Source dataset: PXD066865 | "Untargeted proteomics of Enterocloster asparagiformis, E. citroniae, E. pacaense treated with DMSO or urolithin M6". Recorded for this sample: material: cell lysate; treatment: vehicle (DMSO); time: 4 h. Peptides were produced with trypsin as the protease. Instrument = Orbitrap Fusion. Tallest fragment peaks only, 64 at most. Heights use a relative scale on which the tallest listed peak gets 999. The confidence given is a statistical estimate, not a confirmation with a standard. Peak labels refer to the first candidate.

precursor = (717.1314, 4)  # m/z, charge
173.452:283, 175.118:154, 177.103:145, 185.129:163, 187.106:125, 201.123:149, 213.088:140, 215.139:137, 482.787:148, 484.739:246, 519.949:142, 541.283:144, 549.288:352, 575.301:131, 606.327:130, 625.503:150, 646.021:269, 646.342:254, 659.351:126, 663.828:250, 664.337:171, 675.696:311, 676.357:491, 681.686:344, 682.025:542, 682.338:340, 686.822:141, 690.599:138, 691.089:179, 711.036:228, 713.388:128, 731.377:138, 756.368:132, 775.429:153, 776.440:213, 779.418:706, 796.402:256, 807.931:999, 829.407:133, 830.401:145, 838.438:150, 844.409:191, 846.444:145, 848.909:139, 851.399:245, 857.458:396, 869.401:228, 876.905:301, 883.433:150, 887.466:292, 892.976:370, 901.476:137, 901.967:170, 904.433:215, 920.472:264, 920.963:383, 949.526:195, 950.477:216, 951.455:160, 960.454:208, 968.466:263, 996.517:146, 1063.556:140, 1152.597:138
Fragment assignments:
606.327: y5
779.418: y15^2
519.949: y15^3
807.931: y16^2
857.458: y17^2
892.976: y18^2
949.526: y19^2
869.401: b7
968.466: b8
484.739: b8^2
541.283: b9^2
1152.597: b10
851.399: b7-H2O
951.455: b8-NH3
1063.556: b9-H2O
646.342: b12-NH3^2
Best hit: EK[Carboxymethyl]PQQAEVIAVGPGGVVDGKEITMQVK
P(correct): 0.35
Neutral mass: 2864.496 Da